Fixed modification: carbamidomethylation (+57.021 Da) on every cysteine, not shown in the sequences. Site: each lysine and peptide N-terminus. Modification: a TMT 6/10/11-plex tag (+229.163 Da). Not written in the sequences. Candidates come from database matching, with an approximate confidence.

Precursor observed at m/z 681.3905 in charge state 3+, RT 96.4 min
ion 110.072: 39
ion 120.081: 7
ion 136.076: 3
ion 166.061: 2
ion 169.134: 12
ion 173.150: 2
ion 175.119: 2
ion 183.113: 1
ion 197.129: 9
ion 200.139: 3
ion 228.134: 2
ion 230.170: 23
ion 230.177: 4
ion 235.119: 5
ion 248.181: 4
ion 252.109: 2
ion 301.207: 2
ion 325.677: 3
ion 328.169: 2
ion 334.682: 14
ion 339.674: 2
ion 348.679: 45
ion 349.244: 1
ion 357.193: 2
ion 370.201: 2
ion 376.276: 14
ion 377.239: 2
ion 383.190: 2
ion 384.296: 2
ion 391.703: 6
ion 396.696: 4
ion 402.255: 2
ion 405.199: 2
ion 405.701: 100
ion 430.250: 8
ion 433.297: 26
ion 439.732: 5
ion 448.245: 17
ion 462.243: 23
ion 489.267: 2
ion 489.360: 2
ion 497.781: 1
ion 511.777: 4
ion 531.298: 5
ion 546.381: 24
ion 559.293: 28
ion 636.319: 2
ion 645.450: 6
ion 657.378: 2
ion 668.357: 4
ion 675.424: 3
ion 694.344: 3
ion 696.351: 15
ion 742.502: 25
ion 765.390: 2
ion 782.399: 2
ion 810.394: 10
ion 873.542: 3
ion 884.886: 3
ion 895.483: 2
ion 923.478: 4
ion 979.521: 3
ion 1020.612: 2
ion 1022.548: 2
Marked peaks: y1+ at 376.276; y2+ at 433.297; y3+ at 546.381; y4+ at 645.450; y5+ at 742.502; y6+ at 873.542; y7+ at 1020.612; b1+ at 301.207; b2+ at 430.250; b3+ at 559.293; b4+ at 696.351; b4++ at 348.679; b5+ at 810.394; b5++ at 405.701; b6+ at 923.478; b6++ at 462.243; b7+ at 1022.548; b7++ at 511.777; b4-H2O++ at 339.674; b5-H2O++ at 396.696; a2+ at 402.255; a3+ at 531.298; a4+ at 668.357; a5+ at 782.399; a6+ at 895.483; internal PV-CO at 169.134; internal PV at 197.129; internal NI-CO at 200.139; internal NI at 228.134; internal HN at 252.109; internal MPV at 328.169; imm(H) at 110.072; imm(F) at 120.081; cleaved tag at 230.170
Possible sequences: {"AEEHNIVFMPVIGK": "99%"}
Source protein: Tuftelin-interacting protein 11 (TFIP11, Q9UBB9) | Location: 781-794 | Protein's organism: Homo sapiens | Measured neutral mass: 2041.150 Da | Order not shown by the fragments: none

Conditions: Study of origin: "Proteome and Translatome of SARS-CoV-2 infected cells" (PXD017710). The origin of the sample is Homo sapiens. The sample: run type: fraction series; material: cells; fraction: 5. The enzyme used for digestion was trypsin. Tandem mass spectra were obtained on Q Exactive HF by means of HCD fragmentation.